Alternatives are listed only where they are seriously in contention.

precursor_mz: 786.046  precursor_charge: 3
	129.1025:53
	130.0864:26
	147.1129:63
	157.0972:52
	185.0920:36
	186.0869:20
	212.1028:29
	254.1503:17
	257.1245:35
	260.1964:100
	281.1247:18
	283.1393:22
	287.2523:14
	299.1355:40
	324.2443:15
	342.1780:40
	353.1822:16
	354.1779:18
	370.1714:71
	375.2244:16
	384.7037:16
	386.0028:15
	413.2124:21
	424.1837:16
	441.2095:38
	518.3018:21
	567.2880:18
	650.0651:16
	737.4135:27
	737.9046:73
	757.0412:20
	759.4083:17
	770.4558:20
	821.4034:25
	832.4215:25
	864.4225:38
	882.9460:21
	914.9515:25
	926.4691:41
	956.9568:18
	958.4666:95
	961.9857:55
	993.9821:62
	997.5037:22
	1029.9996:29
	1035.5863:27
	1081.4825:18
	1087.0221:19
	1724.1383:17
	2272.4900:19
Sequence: SPNAASTSSNVTM[Oxidation]TRGAANFDIK 0.90
Elemental formula: C96H158N30O37S
Backbone bonds with an ion: 9 of 22
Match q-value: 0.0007
Precursor neutral mass: 2355.116 Da
Peak labels:
| m/z | ion |
|---|---|
| 129.1025 | y1-H2O |
| 130.0864 | y1-NH3 |
| 147.1129 | y1 |
| 157.0972 | a2 |
| 185.0920 | b2 |
| 186.0869 | int. NA |
| 212.1028 | int. PN |
| 257.1245 | int. NAA |
| 260.1964 | y2 |
| 281.1247 | b3-H2O |
| 283.1393 | int. PNA |
| 299.1355 | b3 |
| 342.1780 | a4 |
| 354.1779 | int. PNAA |
| 370.1714 | b4 |
| 375.2244 | y3 |
| 413.2124 | a5 |
| 424.1837 | b5-NH3 |
| 441.2095 | b5 |
| 832.4215 | y16-CH4SO++ |
| 864.4225 | y16++ |
| 882.9460 | y17-CH4SO++ |
| 914.9515 | y17++ |
| 926.4691 | y18-CH4SO++ |
| 958.4666 | y18++ |
| 961.9857 | y19-CH4SO++ |
| 993.9821 | y19++ |

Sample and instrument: The proteins were cleaved with trypsin. Which instrument and fragmentation? Orbitrap Exploris 480 and HCD.